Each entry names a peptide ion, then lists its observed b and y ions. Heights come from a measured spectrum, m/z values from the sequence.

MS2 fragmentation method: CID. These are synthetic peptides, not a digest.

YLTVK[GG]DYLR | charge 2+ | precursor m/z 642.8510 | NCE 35
277.155 = 9 "b2+", 283.650 = 100 "y4++"
288.203 = 4 "y2+", 360.208 = 8 "b5++"
378.202 = 5 "b3+", 404.719 = 8 "y5++"
417.721 = 1 "b6++", 451.266 = 11 "y3+"
454.253 = 3 "y6++", 477.271 = 3 "b4+"
504.777 = 46 "y7++", 555.795 = 2 "b8++"
561.319 = 22 "y8++", 566.293 = 23 "y4+"
719.409 = 15 "b5+", 808.431 = 29 "y5+"
834.436 = 9 "b6+", 907.500 = 11 "y6+"
997.499 = 3 "b7+", 1008.547 = 37 "y7+"
1110.583 = 6 "b8+", 1121.631 = 2 "y8+"

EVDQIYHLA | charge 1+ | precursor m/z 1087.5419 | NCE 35
340.198 = 3 "y3+", 503.261 = 6 "y4+"
585.288 = 3 "b5+", 616.345 = 1 "y5+"
744.404 = 5 "y6+", 748.351 = 3 "b6+"
859.431 = 3 "y7+", 885.410 = 38 "b7+"
958.499 = 2 "y8+", 998.494 = 100 "b8+"

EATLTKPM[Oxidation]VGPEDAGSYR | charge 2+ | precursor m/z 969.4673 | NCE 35
302.135 = 2 "b3+", 415.219 = 1 "b4+"
482.236 = 2 "y4+", 516.266 = 5 "b5+"
553.273 = 37 "y5+", 644.361 = 2 "b6+"
647.790 = 4 "y12++", 668.300 = 7 "y6+"
711.838 = 9 "y13++", 762.362 = 7 "y14++"
797.342 = 1 "y7+", 818.904 = 4 "y15++"
869.427 = 7 "y16++", 888.450 = 1 "b8+"
894.395 = 8 "y8+", 904.946 = 13 "y17++"
951.417 = 41 "y9+", 987.518 = 2 "b9+"
1044.539 = 1 "b10+", 1050.485 = 6 "y10+"
1197.521 = 2 "y11+", 1270.635 = 2 "b12+"
1294.573 = 100 "y12+", 1385.662 = 18 "b13+"
1422.668 = 8 "y13+", 1523.716 = 5 "y14+"

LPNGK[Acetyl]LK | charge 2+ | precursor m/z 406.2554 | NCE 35
147.113 = 1 "y1+", 211.144 = 5 "b2+"
260.197 = 1 "y2+", 301.187 = 2 "y5++"
325.187 = 1 "b3+", 349.713 = 100 "y6++"
487.324 = 5 "y4+", 552.314 = 1 "b5+"
601.367 = 23 "y5+", 665.398 = 3 "b6+"
698.420 = 17 "y6+"

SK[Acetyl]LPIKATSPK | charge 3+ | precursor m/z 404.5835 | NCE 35
129.576 = 6 "b2++", 147.113 = 3 "y1+"
234.644 = 9 "b4++", 244.166 = 4 "y2+"
252.145 = 1 "y5++", 258.145 = 28 "b2+"
316.192 = 7 "y6++", 331.198 = 3 "y3+"
355.234 = 1 "b6++", 371.229 = 15 "b3+"
372.734 = 7 "y7++", 390.753 = 6 "b7++"
421.261 = 35 "y8++", 432.245 = 5 "y4+"
441.276 = 1 "b8++", 468.282 = 13 "b4+"
477.803 = 100 "y9++", 484.792 = 4 "b9++"
503.282 = 19 "y5+", 533.319 = 7 "b10++"
562.856 = 14 "y10++", 581.366 = 8 "b5+"
631.377 = 5 "y6+", 744.461 = 5 "y7+"

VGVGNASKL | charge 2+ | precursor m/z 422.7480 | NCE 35
132.102 = 8 "y1+", 157.097 = 22 "b2+"
256.166 = 19 "b3+", 260.197 = 15 "y2+"
295.169 = 1 "y6++", 313.187 = 9 "b4+"
344.703 = 59 "y7++", 347.229 = 25 "y3+"
357.201 = 15 "b8++", 373.214 = 4 "y8++"
418.266 = 3 "y4+", 427.230 = 2 "b5+"
498.267 = 7 "b6+", 532.309 = 17 "y5+"
585.299 = 12 "b7+", 589.330 = 100 "y6+"
688.399 = 49 "y7+", 713.394 = 36 "b8+"
745.420 = 46 "y8+"

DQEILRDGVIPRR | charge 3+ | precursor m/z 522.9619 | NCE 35
175.119 = 4 "y1+", 214.640 = 7 "y3++"
244.093 = 3 "b2+", 271.182 = 4 "y4++"
349.227 = 60 "y6++", 373.135 = 3 "b3+"
378.206 = 1 "b6++", 406.741 = 5 "y7++"
428.273 = 21 "y3+", 435.719 = 2 "b7++"
464.230 = 17 "b8++", 484.791 = 100 "y8++"
486.219 = 2 "b4+", 513.764 = 19 "b9++"
541.357 = 7 "y4+", 570.306 = 1 "b10++"
597.875 = 7 "y10++", 599.304 = 2 "b5+"
662.396 = 12 "y11++", 697.447 = 7 "y6+"
726.426 = 1 "y12++", 755.405 = 5 "b6+"
812.474 = 1 "y7+", 870.432 = 24 "b7+"
927.453 = 3 "b8+", 1026.521 = 6 "b9+"

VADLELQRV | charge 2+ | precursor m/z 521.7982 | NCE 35
171.113 = 5 "b2+", 274.187 = 13 "y2+"
286.140 = 11 "b3+", 399.224 = 12 "b4+"
402.246 = 18 "y3+", 436.745 = 6 "y7++"
463.259 = 100 "b8++", 472.264 = 19 "y8++"
515.330 = 26 "y4+", 528.266 = 2 "b5+"
641.350 = 17 "b6+", 644.373 = 28 "y5+"
757.457 = 8 "y6+", 769.409 = 8 "b7+"
872.484 = 23 "y7+", 925.510 = 6 "b8+"
943.521 = 3 "y8+"

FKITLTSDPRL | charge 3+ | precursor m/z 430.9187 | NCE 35
193.132 = 3 "y3++", 250.645 = 3 "y4++"
276.171 = 8 "b2+", 288.203 = 6 "y2+"
294.161 = 17 "y5++", 302.197 = 8 "b5++"
344.685 = 37 "y6++", 352.721 = 51 "b6++"
385.256 = 100 "y3+", 389.255 = 4 "b3+"
396.237 = 11 "b7++", 401.227 = 7 "y7++"
453.750 = 48 "b8++", 490.302 = 14 "b4+"
500.283 = 17 "y4+", 508.293 = 3 "y9++"
580.327 = 4 "b10++", 587.315 = 52 "y5+"
603.386 = 23 "b5+", 688.362 = 8 "y6+"
704.434 = 10 "b6+"

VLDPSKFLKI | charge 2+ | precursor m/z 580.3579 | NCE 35
213.160 = 25 "b2+", 260.197 = 14 "y2+"
328.187 = 57 "b3+", 368.242 = 3 "y6++"
373.281 = 4 "y3+", 416.768 = 56 "y7++"
450.763 = 3 "b8++", 474.282 = 92 "y8++"
512.271 = 2 "b5+", 514.811 = 30 "b9++"
520.349 = 7 "y4+", 530.824 = 28 "y9++"
640.366 = 3 "b6+", 648.444 = 3 "y5+"
735.476 = 5 "y6+", 787.435 = 7 "b7+"
832.529 = 100 "y7+", 900.519 = 49 "b8+"
947.556 = 62 "y8+", 1028.614 = 6 "b9+"
1060.640 = 2 "y9+"